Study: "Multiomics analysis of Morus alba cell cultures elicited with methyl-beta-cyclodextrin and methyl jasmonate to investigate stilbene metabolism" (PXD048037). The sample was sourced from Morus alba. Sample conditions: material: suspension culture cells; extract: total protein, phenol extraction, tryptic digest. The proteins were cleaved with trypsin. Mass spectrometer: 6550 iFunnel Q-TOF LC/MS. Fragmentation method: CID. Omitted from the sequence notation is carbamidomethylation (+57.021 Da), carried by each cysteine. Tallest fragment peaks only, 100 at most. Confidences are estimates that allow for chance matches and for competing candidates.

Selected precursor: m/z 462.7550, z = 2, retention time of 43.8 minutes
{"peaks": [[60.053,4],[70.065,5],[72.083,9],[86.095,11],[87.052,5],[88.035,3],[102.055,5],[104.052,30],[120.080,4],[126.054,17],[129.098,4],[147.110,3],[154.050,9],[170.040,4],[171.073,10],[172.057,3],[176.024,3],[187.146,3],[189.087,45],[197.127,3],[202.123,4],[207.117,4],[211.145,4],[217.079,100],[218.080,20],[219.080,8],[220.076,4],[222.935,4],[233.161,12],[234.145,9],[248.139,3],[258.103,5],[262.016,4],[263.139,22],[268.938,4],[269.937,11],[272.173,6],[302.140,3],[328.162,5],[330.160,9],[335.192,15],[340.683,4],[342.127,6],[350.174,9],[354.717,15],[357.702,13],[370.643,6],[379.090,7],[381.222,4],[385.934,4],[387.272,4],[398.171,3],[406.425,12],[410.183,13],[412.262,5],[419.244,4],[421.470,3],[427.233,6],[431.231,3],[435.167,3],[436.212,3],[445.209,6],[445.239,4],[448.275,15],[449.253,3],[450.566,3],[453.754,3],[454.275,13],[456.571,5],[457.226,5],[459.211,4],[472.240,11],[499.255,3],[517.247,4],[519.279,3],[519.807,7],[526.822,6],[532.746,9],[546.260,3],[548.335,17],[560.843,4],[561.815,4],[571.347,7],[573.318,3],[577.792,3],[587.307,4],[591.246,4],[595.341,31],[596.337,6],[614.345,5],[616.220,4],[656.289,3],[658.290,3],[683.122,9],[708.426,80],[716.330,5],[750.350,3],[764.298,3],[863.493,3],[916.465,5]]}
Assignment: SELFITSK (0.99)
Mods: none | Theoretical neutral mass: 923.4964 Da | Mass error: -1.0 ppm | Matched intensity: 40% | Bond coverage: 7 of 7 | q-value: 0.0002
Fragment annotation:
147.110 → y1
234.145 → y2
335.192 → y3
448.275 → y4
595.341 → y5
708.426 → y6
354.717 → y6 2+
419.244 → y7 2+
217.079 → b2
330.160 → b3
189.087 → a2
453.754 → precursor-H2O 2+
86.095 → immonium L/I
102.055 → immonium E
120.080 → immonium F